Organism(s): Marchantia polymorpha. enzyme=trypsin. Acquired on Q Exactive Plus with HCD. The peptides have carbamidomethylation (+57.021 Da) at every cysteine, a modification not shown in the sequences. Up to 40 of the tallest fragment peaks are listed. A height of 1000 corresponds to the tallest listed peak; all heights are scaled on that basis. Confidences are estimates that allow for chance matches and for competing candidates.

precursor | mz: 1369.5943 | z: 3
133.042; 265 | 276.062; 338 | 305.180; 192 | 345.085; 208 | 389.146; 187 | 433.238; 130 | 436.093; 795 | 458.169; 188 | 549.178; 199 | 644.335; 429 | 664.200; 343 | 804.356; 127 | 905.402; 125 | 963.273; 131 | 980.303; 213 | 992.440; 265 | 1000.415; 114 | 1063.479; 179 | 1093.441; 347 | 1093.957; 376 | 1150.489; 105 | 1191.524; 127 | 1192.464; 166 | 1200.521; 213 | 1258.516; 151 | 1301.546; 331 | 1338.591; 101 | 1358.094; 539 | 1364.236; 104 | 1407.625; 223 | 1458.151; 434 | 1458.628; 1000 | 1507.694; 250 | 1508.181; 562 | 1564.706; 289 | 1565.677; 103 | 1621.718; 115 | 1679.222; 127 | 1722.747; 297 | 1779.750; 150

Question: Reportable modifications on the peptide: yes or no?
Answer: No modification to report.

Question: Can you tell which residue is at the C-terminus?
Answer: Lysine, K.

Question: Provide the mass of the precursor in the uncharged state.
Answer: 4105.761 Da, obtained as 3 × (m/z − 1.00728).

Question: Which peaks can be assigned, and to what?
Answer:
ion	m/z
y3 +SAK	305.180
y5 +GA	433.238
y7 +PN	644.335
y8 +C	804.356
y9 +T	905.402
y10 +S	992.440
y11 +A	1063.479
y12 +Q	1191.524
y13 +F	1338.591
y18(2+)	1000.415
y20(2+) +GE	1093.441
y22(2+) +TI	1200.521
y24(2+) +SD	1301.546
y25(2+) +L	1358.094
y26(2+) +V	1407.625
y27(2+) +T	1458.151
y28(2+) +V	1507.694
y30(2+) +DI	1621.718
y33(2+) +DSN	1779.750
b2 +CD	276.062
b3 +C	436.093
b4 +L	549.178
b5 +D	664.200
b8 +SND	980.303
b10 +IV	1192.464
b25(2+)	1458.628
b8-NH3	963.273
a1	133.042
int DCL	389.146

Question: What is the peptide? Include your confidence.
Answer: CDCLDSNDIVTVLSDTIGECEDKEFQASTCPNGASAK
Chance of being right: 99%
Also possible: none

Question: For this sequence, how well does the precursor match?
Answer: The calculated m/z comes out at 1369.5905, for an error of +2.8 ppm.

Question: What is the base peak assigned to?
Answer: It is b25(2+) at m/z 1458.628: the first 25 residues (CDCLDSNDIVTVLSDTIGECEDKEF), charge 2+.

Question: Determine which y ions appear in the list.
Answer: y3, y5, y7, y8, y9, y10, y11, y12, y13, y18, y20, y22, y24, y25, y26, y27, y28, y30 and y33.

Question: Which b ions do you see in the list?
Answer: b2, b3, b4, b5, b8, b10 and b25.